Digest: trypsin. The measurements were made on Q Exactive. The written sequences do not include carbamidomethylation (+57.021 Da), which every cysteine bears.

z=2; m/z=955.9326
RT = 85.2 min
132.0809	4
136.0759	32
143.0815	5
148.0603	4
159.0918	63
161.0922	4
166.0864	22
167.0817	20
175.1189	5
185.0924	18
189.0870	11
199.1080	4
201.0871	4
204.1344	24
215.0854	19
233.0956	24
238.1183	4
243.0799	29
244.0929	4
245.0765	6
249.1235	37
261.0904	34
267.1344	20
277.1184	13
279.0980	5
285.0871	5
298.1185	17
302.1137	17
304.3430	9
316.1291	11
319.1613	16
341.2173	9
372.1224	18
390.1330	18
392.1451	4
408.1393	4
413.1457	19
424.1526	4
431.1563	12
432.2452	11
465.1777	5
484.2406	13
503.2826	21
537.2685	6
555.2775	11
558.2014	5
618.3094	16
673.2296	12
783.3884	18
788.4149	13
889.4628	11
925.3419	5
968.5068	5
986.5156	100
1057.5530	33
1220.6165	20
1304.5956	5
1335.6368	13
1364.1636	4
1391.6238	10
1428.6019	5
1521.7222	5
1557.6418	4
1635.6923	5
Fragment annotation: 204.13 is y2; 319.16 is y3; 432.25 is y4; 503.28 is y5; 618.31 is y6; 788.41 is y8; 889.46 is y9; 986.52 is y10; 1057.55 is y11; 1220.62 is y12; 1335.64 is y13; 1521.72 is y14; 261.09 is b2; 390.13 is b3; 925.34 is b7; 968.51 is y10-H2O; 243.08 is b2-H2O; 372.12 is b3-H2O; 558.20 is b4-H2O; 673.23 is b5-H2O; 233.10 is a2; 199.11 is int. PT; 279.10 is int. DY; 298.12 is int. EW-H2O; 302.11 is int. WD; 316.13 is int. EW; 413.15 is int. EWD-H2O; 431.16 is int. EWD; 465.18 is int. WDY; 484.24 is int. PTGLD; 555.28 is int. PTGLDA; 136.08 is imm(Y); 159.09 is imm(W)
Proposed sequence: EMEWDYAPTGLDALDGK
Probability correct: 99%
Alternative assignments: none in contention
Chemical formula: C84H123N19O30S
Calculated mass: 1909.8404 Da
Mass error: +5.4 ppm
Explained intensity: 69%
Neutral mass: 1909.851 Da
Termini: one end was not made by the enzyme